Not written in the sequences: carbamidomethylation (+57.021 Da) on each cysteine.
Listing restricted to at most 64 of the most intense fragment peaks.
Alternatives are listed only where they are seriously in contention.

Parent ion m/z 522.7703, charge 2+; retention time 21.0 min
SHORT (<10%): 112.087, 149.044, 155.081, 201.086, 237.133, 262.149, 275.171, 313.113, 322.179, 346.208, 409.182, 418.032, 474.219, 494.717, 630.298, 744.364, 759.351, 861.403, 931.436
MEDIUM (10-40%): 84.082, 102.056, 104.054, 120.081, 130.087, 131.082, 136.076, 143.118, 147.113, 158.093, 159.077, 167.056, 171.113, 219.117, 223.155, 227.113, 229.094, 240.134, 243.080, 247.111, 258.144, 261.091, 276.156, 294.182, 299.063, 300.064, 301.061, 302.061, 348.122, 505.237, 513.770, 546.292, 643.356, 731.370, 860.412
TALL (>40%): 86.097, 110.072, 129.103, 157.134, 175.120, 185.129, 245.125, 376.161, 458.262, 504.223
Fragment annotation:
84.082  immonium K-NH3
86.097  immonium L/I
102.056  immonium E
129.103  y1-H2O
130.087  y1-NH3
147.113  y1
157.134  a2
185.129  b2
258.144  y2-NH3
275.171  y2
346.208  y3
513.770  prec-H2O++
546.292  y5
731.370  y8
860.412  y9
931.436  y10
Putative peptide: LAEGGAAEAQK, 0.99
Modified residues: none | Theoretical neutral mass: 1043.5247 Da | Precursor error: +1.3 ppm | Intensity explained: 28% | Bond coverage: 7 of 10 | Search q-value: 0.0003 | Protein: Heat shock protein 40 like protein (Esi_0047_0067, D7G291) | Location: 176-186 | Protein's organism: Ectocarpus siliculosus | Measured neutral mass: 1043.526 Da | Order taken from the database: G4-A6, A7-E8

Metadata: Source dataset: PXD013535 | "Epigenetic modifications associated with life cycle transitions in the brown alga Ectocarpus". Sample species: Ectocarpus siliculosus. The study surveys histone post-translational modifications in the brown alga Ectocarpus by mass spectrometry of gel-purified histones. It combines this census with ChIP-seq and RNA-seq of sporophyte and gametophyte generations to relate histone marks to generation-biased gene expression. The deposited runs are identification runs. Histones acid-extracted from isolated nuclei, TCA-precipitated, separated on 14% SDS-PAGE; bands excised and digested with trypsin/LysC (or chymotrypsin, ArgC, elastase); nanoLC-MS/MS on Q Exactive HF-X or TripleTOF 6600, Mascot search. Sample conditions: strain: Ec32; material: histones from isolated nuclei; extract: acid-extracted histones, SDS-PAGE gel band, protease digest. Peptides were produced with trypsin as the protease. Instrument: Q Exactive HF-X; fragmentation: HCD.